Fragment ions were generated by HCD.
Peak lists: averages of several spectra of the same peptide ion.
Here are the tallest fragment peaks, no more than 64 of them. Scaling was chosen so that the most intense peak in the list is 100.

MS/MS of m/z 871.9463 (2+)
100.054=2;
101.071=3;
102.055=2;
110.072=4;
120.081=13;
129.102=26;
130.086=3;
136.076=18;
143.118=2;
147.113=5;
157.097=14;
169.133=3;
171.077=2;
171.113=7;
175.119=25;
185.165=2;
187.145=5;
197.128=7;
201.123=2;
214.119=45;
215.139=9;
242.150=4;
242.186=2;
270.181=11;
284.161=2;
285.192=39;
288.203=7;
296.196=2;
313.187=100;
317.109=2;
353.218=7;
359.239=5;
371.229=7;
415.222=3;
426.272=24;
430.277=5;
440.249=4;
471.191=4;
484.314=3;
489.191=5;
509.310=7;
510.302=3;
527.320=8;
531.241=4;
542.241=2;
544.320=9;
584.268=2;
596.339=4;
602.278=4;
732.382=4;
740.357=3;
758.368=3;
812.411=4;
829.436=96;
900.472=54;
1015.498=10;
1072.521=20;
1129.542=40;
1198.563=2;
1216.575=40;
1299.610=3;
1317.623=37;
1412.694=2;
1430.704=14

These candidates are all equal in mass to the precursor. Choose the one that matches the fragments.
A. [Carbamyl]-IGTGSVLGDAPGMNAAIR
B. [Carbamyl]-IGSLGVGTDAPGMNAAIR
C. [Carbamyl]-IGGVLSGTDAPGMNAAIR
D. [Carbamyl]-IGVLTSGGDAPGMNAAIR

D, i.e. [Carbamyl]-IGVLTSGGDAPGMNAAIR. In terms of matched b and y ions, the counts are 12 for A, 11 for B, 11 for C and 19 for D.

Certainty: firm
Fragment annotation: 175.119 (y_1 +R), 288.203 (y_2 +I), 359.239 (y_3 +A), 430.277 (y_4 +A), 544.320 (y_5 +N), 732.382 (y_7 +GM), 829.436 (y_8 +P), 900.472 (y_9 +A), 1015.498 (y_10 +D), 1072.521 (y_11 +G), 1129.542 (y_12 +G), 1216.575 (y_13 +S), 1317.623 (y_14 +T), 1430.704 (y_15 +L), 157.097 (b_1 +[Carbamyl]-I), 214.119 (b_2 +G), 313.187 (b_3 +V), 426.272 (b_4 +L), 527.320 (b_5 +T), 812.411 (y_8-NH3), 1198.563 (y_13-H2O), 1299.610 (y_14-H2O), 1412.694 (y_15-H2O), 509.310 (b_5-H2O), 596.339 (b_6-H2O), 129.102 (a_1), 285.192 (a_3), 187.145 (internal LT-CO), 197.128 (internal LT-H2O), 215.139 (internal LT), 270.181 (internal GVL), 317.109 (internal SGGD), 371.229 (internal GVLT), 542.241 (internal PGMNAA)